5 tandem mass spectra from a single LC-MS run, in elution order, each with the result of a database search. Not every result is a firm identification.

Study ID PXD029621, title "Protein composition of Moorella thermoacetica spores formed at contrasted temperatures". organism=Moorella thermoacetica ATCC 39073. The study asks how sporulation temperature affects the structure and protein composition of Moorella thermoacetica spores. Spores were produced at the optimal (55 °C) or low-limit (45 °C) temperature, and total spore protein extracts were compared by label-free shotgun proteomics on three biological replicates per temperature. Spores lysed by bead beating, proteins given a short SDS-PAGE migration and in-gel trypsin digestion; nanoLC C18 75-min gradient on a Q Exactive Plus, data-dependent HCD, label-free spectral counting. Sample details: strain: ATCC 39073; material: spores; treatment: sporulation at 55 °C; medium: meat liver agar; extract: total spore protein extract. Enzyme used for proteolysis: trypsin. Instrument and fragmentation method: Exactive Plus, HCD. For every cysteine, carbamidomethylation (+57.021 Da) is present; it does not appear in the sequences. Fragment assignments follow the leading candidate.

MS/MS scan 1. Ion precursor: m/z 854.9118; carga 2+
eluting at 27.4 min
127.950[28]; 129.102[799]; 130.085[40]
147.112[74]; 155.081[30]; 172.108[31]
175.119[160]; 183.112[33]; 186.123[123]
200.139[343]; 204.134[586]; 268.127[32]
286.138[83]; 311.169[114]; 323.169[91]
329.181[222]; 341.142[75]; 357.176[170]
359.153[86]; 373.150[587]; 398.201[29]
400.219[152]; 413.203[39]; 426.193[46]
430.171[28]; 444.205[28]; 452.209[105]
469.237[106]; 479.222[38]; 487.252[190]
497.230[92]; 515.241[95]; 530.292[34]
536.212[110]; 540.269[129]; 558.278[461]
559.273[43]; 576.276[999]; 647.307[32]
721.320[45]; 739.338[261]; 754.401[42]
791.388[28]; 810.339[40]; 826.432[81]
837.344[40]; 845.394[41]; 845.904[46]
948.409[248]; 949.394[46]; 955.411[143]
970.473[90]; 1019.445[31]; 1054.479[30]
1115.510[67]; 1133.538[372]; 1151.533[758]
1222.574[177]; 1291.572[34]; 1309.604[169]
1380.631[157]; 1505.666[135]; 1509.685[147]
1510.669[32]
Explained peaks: 147.112 y1 +K | 204.134 y2 +G | 479.222 y4 +GW[Dioxidation] | 576.276 y5 +P | 739.338 y6 +Y | 955.411 y8 +SE | 1054.479 y9 +V | 1151.533 y10 +P | 1222.574 y11 +A | 1309.604 y12 +S | 1380.631 y13 +A | 1509.685 y14 +E | 200.139 b2 +AK | 329.181 b3 +E | 400.219 b4 +A | 487.252 b5 +S | 558.278 b6 +A | 754.401 b8 +PV | 970.473 b10 +SE | 1133.538 b11 +Y | 1505.666 b14 +PGW[Dioxidation] | 129.102 y1-H2O | 130.085 y1-NH3 | 186.123 y2-H2O | 1291.572 y12-H2O | 183.112 b2-NH3 | 311.169 b3-H2O | 469.237 b5-H2O | 540.269 b6-H2O | 530.292 a6 | 845.904 p-H2O^2 | 155.081 int(PG) | 359.153 int(EASA) | 373.150 int(PGW[Dioxidation]) | 413.203 int(PVSE) | 430.171 int(PGW[Dioxidation]G) | 536.212 int(YPGW[Dioxidation])
Peptide call: AKEASAPVSEYPGW[Dioxidation]GK
Probability correct: 0.90

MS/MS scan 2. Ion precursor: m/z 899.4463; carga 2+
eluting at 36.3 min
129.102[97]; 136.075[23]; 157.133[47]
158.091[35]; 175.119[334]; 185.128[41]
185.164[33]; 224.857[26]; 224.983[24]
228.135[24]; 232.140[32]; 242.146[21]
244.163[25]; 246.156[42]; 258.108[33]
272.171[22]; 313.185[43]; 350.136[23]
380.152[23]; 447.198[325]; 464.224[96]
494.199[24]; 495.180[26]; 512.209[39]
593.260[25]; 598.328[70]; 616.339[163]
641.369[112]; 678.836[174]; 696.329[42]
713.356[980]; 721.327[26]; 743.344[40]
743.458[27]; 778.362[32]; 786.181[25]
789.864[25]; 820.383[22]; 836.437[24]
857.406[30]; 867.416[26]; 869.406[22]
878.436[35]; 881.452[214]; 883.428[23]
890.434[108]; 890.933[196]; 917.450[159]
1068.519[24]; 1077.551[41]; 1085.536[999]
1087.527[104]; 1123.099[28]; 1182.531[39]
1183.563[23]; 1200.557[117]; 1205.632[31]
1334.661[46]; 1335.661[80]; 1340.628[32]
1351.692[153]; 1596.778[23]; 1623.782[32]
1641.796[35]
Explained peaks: 175.119 y1 +R | 246.156 y2 +A | 464.224 y3 +W[Dioxidation] | 593.260 y4 +E | 721.327 y5 +Q | 820.383 y6 +V | 917.450 y7 +P | 1085.536 y9 +PA | 1200.557 y10 +D | 678.836 y11^2 +R | 743.344 y12^2 +E | 185.128 b2 +AI | 313.185 b3 +Q | 598.328 b5 +ER | 713.356 b6 +D | 881.452 b8 +PA | 1077.551 b10 +PV | 1205.632 b11 +Q | 1334.661 b12 +E | 1623.782 b14 +W[Dioxidation]A | 158.091 y1-NH3 | 447.198 y3-NH3 | 1068.519 y9-NH3 | 1182.531 y10-H2O | 696.329 b6-NH3 | 157.133 a2 | 890.434 p-H2O^2 | 890.933 p-NH3^2 | 228.135 int(VQ) | 258.108 int(QE)
Peptide call: AIQERDPAPVQEW[Dioxidation]AR
Probability correct: 0.90

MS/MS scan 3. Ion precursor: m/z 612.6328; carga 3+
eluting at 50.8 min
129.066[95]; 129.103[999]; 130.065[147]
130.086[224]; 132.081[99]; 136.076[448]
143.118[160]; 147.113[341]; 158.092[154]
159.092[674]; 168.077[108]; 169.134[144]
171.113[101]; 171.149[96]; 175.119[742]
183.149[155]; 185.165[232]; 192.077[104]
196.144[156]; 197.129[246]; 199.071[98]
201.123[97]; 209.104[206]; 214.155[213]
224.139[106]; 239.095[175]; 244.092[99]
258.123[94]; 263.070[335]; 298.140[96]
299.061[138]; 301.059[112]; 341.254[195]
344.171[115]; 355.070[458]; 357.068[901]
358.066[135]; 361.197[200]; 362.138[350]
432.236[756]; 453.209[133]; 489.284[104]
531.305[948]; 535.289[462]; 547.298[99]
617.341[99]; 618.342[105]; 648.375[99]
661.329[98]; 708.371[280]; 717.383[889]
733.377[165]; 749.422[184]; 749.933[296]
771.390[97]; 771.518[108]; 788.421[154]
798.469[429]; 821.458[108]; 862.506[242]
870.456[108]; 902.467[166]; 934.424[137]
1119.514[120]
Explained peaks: 175.119 y1 +R | 361.197 y2 +W | 432.236 y3 +A | 531.305 y4 +V | 717.383 y5 +W | 788.421 y6 +A | 902.467 y7 +N | 341.254 b3 +KIV | 771.390 b8 | 934.424 b9 +M[Dioxidation] | 1119.514 b11 +NA | 158.092 y1-NH3 | 344.171 y2-NH3 | 159.092 immonium W
Peptide call: KIVSDGNGM[Dioxidation]NAWVAWR
Probability correct: 0.85

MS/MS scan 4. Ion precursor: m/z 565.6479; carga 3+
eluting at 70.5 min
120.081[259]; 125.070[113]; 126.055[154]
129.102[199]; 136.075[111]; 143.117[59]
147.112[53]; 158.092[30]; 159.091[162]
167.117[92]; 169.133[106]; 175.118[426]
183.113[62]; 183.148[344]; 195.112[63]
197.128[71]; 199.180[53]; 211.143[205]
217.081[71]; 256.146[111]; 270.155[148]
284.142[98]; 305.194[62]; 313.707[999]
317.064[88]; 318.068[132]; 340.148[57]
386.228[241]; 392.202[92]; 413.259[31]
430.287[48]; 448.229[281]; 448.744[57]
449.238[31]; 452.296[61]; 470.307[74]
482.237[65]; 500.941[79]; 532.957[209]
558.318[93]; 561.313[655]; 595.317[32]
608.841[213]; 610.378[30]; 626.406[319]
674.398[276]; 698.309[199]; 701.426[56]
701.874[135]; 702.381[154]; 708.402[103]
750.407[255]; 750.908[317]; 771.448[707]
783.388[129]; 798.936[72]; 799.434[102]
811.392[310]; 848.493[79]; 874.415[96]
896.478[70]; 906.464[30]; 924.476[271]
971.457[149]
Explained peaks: 175.118 y1 +R | 448.229 y3 +SW | 561.313 y4 +L | 674.398 y5 +L | 771.448 y6 +P | 386.228 y6^2 | 217.081 b2 +TD | 698.309 b6 | 811.392 b7 +L | 924.476 b8 +L | 158.092 y1-NH3 | 906.464 b8-H2O | 896.478 a8 | 482.237 int(AKEH[Oxidation]) | 159.091 immonium W
Peptide call: TDAKEH[Oxidation]LLPLLSWR
Probability correct: 0.70

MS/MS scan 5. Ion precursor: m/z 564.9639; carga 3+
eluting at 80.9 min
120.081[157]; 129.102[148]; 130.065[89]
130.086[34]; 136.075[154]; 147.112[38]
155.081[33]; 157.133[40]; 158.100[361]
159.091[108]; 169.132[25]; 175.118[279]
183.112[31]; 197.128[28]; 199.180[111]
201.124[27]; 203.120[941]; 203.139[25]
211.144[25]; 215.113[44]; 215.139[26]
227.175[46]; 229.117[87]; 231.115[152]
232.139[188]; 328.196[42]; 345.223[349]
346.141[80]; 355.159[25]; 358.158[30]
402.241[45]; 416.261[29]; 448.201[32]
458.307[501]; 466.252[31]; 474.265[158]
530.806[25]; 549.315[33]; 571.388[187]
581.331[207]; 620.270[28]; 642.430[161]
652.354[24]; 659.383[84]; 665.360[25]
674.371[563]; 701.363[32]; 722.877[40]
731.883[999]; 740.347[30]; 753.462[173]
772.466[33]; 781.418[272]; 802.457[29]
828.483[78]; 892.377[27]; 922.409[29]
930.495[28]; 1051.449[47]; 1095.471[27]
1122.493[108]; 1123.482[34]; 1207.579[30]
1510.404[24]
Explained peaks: no assignments
Peptide call: unassigned